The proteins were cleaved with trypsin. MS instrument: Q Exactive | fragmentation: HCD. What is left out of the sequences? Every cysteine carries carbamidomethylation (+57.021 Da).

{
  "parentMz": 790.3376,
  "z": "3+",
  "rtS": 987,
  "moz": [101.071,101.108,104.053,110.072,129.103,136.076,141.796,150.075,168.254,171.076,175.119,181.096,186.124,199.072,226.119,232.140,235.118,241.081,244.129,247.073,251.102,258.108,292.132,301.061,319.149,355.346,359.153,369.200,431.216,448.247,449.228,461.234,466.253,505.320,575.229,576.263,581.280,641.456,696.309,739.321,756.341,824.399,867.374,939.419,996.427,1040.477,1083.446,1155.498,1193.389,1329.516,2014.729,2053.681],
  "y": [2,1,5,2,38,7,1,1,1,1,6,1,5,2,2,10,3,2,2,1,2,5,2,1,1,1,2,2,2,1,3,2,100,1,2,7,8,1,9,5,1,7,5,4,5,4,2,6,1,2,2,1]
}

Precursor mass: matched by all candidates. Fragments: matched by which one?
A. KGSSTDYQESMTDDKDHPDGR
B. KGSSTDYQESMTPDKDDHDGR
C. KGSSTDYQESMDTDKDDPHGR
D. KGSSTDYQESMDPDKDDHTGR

C; KGSSTDYQESMDTDKDDPHGR. Matched b and y ions by option: 14 for A, 10 for B, 18 for C and 12 for D.

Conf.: confident, 99%
Fragment annotation: [(101.071, "imm Q"), (101.108, "a1+"), (104.053, "imm M"), (110.072, "imm H"), (136.076, "imm Y"), (175.119, "y1+"), (186.124, "b2+"), (232.140, "y2+"), (235.118, "int(PH)"), (244.129, "int(DK)"), (247.073, "int(MD)"), (258.108, "int(QE)"), (292.132, "int(YQ)"), (369.200, "y3+"), (449.228, "y4-NH3+"), (461.234, "b5+"), (466.253, "y4+"), (576.263, "b6+"), (581.280, "y5+"), (696.309, "y6+"), (739.321, "b7+"), (824.399, "y7+"), (867.374, "b8+"), (939.419, "y8+"), (996.427, "b9+"), (1040.477, "y9+"), (1083.446, "b10+"), (1155.498, "y10+"), (1329.516, "b12+")]